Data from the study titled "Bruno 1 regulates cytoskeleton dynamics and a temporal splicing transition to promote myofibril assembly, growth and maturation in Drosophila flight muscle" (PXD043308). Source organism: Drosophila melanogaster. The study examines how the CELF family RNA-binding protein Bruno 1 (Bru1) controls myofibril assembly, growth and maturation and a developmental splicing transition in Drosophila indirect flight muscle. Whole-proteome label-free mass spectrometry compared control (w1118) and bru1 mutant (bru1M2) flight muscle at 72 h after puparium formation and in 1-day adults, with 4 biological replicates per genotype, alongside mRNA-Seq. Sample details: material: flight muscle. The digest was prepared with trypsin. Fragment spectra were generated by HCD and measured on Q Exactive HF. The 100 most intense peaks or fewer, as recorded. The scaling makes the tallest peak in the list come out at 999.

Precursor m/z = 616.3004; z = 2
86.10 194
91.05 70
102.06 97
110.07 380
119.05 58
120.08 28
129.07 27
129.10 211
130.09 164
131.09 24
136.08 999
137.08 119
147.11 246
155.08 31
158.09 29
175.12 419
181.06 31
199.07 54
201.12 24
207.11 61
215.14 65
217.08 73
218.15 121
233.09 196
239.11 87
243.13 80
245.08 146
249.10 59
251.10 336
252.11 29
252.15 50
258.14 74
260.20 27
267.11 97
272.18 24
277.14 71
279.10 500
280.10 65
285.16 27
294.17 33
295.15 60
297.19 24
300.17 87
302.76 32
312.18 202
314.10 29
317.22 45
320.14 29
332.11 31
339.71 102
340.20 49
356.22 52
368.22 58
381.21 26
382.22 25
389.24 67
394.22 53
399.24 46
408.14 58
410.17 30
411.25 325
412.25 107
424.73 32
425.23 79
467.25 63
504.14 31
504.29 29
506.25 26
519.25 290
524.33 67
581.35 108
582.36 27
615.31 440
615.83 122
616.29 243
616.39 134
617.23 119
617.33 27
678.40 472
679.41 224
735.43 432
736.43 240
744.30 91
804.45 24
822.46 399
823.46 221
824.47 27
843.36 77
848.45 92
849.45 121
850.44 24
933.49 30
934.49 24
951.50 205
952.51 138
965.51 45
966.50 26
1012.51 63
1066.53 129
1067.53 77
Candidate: HEAYDQVLEK, 99%
Error: -1.5 ppm
Intensity explained: 26%
Bonds covered: 4 of 9
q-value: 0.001
From protein: Muscle-specific protein 300 kDa (Msp300, M9MRD1)
Protein positions: 3430-3439
Peak annotations:
m/z 147.11: y1
m/z 389.24: y3
m/z 965.51: y8
m/z 267.11: b2
m/z 744.30: b6
m/z 843.36: b7
m/z 129.10: y1-H2O
m/z 130.09: y1-NH3
m/z 258.14: y2-H2O
m/z 300.17: y5-NH3 2+
m/z 249.10: b2-H2O
m/z 320.14: b3-H2O
m/z 239.11: a2
m/z 86.10: imm. L/I
m/z 102.06: imm. E
m/z 110.07: imm. H
m/z 136.08: imm. Y
m/z 131.09: y1-NH3 iso1
m/z 137.08: imm. Y iso1